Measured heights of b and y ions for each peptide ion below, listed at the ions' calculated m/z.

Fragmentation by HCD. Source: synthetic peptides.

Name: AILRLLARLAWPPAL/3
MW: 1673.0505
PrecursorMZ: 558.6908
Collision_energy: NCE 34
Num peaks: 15
132.10 118 y1
185.13 24 b2
203.14 9 y2
284.20 6 b5++
298.21 4 b3
300.19 33 y3
397.24 87 y4
454.31 30 b4
510.86 14 b9++
546.37 176 b10++
639.41 999 b11++
687.94 41 b12++
688.93 6 y12++
736.47 32 b13++
771.99 224 b14++

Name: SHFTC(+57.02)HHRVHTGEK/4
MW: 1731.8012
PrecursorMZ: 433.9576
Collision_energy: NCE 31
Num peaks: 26
147.11 259 y1
167.09 140 y3++
225.10 999 b2
276.16 23 y2
276.16 23 y7+++
286.15 20 y5++
321.84 66 y8+++
333.18 111 y3
372.17 171 b3
413.73 75 y7++
420.87 30 y10+++
454.55 175 y11+++
482.26 444 y8++
486.56 39 b12+++
503.58 560 y12+++
529.57 139 b13+++
532.24 76 b8++
549.26 23 y13+++
550.79 158 y9++
630.80 204 y10++
633.24 24 b5
650.30 28 b10++
670.35 21 y6
681.33 225 y11++
770.30 21 b6
963.51 29 y8

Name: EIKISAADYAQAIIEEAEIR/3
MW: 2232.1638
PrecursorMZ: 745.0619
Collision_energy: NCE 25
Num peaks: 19
175.12 114 y1
288.20 66 y2
417.25 107 y3
488.28 140 y4
496.26 79 b9++
531.78 96 b10++
595.81 202 b11++
617.33 318 y5
631.32 410 b12++
687.87 138 b13++
746.37 999 y6
828.45 132 b8
859.45 954 y7
972.54 397 y8
996.03 164 y18++
1043.57 289 y9
1052.57 187 y19++
1062.55 128 b10
1261.64 135 b12

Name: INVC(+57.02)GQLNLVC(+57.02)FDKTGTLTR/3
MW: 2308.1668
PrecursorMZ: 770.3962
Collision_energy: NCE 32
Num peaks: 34
175.12 65 y1
228.13 999 b2
276.17 31 y2
327.20 249 b3
388.73 11 y7++
389.25 30 y3
446.25 9 y8++
487.23 26 b4
490.30 20 y4
519.78 14 y9++
544.25 13 b5
547.32 108 y5
599.80 108 y10++
648.37 133 y6
649.33 85 y11++
672.31 33 b6
705.87 60 y12++
762.90 163 y13++
776.46 131 y7
785.40 45 b7
819.44 185 y14++
883.47 38 y15++
891.49 87 y8
899.44 11 b8
911.98 295 y16++
991.99 287 y17++
1038.56 93 y9
1041.53 124 y18++
1098.55 35 y19++
1198.59 328 y10
1297.66 184 y11
1410.74 57 y12
1524.78 79 y13
1637.87 29 y14

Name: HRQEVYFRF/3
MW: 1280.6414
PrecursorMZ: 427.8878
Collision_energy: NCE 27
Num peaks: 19
147.59 49 b2++
166.09 161 y1
211.62 90 b3++
276.14 788 b4++
294.17 71 b2
316.66 78 y4++
322.19 85 y2
325.67 442 b5++
407.20 96 b6++
469.26 441 y3
480.74 20 b7++
551.27 291 b4
572.80 377 y8++
632.32 999 y4
650.34 160 b5
731.39 182 y5
813.40 23 b6
860.43 35 y6
988.49 35 y7

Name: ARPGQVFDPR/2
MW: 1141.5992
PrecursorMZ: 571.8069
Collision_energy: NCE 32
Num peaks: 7
175.12 59 y1
228.15 17 b2
272.17 999 y2
458.24 3 y8++
756.42 5 b7
871.44 745 b8
915.47 14 y8

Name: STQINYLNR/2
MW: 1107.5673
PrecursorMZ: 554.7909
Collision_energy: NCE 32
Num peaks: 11
175.12 116 y1
189.09 117 b2
289.16 163 y2
317.15 126 b3
402.25 237 y3
430.23 30 b4
565.31 281 y4
679.35 999 y5
707.34 10 b6
792.44 799 y6
920.49 407 y7